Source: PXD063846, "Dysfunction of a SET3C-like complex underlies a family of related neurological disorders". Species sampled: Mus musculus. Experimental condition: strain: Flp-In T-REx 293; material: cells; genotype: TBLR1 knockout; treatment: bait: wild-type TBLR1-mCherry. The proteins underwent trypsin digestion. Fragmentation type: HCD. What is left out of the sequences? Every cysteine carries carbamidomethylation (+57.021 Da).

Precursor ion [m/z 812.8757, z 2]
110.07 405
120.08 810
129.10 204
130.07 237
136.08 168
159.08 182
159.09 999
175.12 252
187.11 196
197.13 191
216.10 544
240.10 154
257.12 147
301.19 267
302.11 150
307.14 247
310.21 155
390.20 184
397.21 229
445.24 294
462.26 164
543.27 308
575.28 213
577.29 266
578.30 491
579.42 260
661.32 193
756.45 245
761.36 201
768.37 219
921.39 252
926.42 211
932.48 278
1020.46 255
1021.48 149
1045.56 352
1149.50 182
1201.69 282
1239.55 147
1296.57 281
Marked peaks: 159.09 [imm(W)]; 120.08 [imm(F)]; 216.10 [b(3)]; 1296.57 [y(11)]; 1020.46 [y(9)]; 921.39 [y(8)]; 575.28 [y(6)]; 129.10 [y(1)-H2O]; 761.36 [y(7)]; 390.20 [y(4)]; 159.08 [b(2)]; 1149.50 [y(10)]; 257.12 [int(NAA)]
Sequences that fit:
* TGGIFEVCWNAAGDK (confidence 0.99)
Modifications: only the fixed ones | Molecular formula: C71H105N19O23S | Calculated monoisotopic mass: 1623.7351 Da | Error: +1.0 ppm | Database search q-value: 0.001 | Measured neutral mass: 1623.737 Da | Cleavage: one end was not made by the enzyme | Stretches of unproven order: T1-G2, N10-A11, A12-K15